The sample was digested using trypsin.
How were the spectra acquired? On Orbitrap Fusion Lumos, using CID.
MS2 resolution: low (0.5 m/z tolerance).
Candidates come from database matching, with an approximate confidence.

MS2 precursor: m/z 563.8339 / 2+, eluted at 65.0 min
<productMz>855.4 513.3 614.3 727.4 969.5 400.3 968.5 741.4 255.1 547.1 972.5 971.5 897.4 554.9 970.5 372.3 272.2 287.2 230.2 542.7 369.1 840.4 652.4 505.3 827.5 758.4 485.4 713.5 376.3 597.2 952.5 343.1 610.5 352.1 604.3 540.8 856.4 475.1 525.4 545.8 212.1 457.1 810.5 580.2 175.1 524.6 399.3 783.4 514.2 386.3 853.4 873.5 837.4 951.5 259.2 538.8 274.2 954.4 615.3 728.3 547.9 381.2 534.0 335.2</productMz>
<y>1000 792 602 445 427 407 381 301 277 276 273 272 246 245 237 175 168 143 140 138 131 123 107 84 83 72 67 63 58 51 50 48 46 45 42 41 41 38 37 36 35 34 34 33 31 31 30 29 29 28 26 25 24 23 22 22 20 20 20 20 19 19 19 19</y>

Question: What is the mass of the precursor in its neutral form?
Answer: Subtract 1.00728 from the m/z and multiply the result by 2: 1125.653 Da.

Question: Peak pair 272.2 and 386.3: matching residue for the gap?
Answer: Observed difference: 114.1. Matching residue: asparagine (N). Residue mass: 114.0.

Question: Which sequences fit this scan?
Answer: (+229.16)-GILPMNPR - 0.99

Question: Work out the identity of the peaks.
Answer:
mz,ion
175.1,y1
272.2,y2
386.3,y3
614.3,y5
727.4,y6
840.4,y7
287.2,b1
400.3,b2
513.3,b3
610.5,b4
741.4,b5
855.4,b6
952.5,b7
255.1,y2-17
369.1,y3-17
597.2,y5-17
837.4,b6-18
372.3,a2
485.4,a3
713.5,a5
827.5,a6
554.9,prec-18(2+)
514.2,b3 13C
615.3,y5 13C
728.3,y6 13C
856.4,b6 13C